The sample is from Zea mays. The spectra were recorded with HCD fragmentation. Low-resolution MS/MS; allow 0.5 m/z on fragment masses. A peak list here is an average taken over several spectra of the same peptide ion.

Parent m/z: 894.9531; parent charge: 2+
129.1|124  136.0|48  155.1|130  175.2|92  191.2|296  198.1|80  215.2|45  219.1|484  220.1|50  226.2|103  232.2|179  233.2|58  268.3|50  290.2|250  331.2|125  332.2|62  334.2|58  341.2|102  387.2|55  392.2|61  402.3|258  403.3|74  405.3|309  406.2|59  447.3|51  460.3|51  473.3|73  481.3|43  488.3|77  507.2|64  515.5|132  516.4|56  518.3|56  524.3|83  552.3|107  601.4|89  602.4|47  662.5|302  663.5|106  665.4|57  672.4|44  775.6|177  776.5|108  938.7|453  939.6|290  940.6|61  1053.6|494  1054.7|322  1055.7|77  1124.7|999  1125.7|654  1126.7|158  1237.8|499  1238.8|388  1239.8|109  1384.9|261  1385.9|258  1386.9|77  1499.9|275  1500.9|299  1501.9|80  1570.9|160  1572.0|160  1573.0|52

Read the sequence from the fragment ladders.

The precursor's neutral mass is 1787.892 Da, given m/z 894.9531 and charge 2+.

The y series goes from the C-terminus, and its starting value is water plus a proton (19.018):
y1 175.2: +156.2 = R
y2 232.2: +57.0 = G
y3 331.2: +99.0 = V
y4 402.3: +71.1 = A
y5 515.5: +113.2 = L/I
y6 662.5: +147.0 = F
y7 775.6: +113.1 = L/I
y8 938.7: +163.1 = Y
y9 1053.6: +114.9 = D
y10 1124.7: +71.1 = A
y11 1237.8: +113.1 = L/I
y12 1384.9: +147.1 = F
y13 1499.9: +115.0 = D
y14 1570.9: +71.0 = A
Gap from the last y ion to MH+: 218.0 = maybe A + F, or A + M(+15.99), or C + D, or M + S; order not shown

b ions in order from the N-terminus, measured from a proton (1.007):
b2 219.1: +218.1 = maybe A + F, or A + M(+15.99), or C + D, or M + S; order not shown
b3 290.2: +71.1 = A
b4 405.3: +115.1 = D
b5 552.3: +147.0 = F
b6 665.4: +113.1 = L/I

These steps get as far as <gap 218.1>ADFLADYLFLAVGR, leaving the gaps open. L = Leu or Ile.

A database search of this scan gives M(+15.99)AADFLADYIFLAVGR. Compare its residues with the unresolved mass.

218.1 Da is M(+15.99)A, whose residues add up to 218.073.
The peptide's calculated mass is 1787.892 Da.

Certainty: 0.99
Marked peaks:
1124.7	y10
1125.7	y10 iso1
1237.8	y11
1053.6	y9
219.1	b2
938.7	y8
1238.8	y11 iso1
1054.7	y9 iso1
405.3	b4
662.5	y6
1500.9	y13 iso1
191.2	a2
939.6	y8 iso1
1499.9	y13
1384.9	y12
402.3	y4
1385.9	y12 iso1
290.2	b3
232.2	y2
775.6	y7
1570.9	y14
1572.0	y14 iso1
515.5	y5
331.2	y3
776.5	y7 iso1
552.3	b5
663.5	y6 iso1
175.2	y1
524.3	a5
403.3	y4 iso1
406.2	b4 iso1
665.4	b6
516.4	y5 iso1
518.3	y9-H2O++
387.2	b4-H2O
136.0	immonium Y
215.2	y2-NH3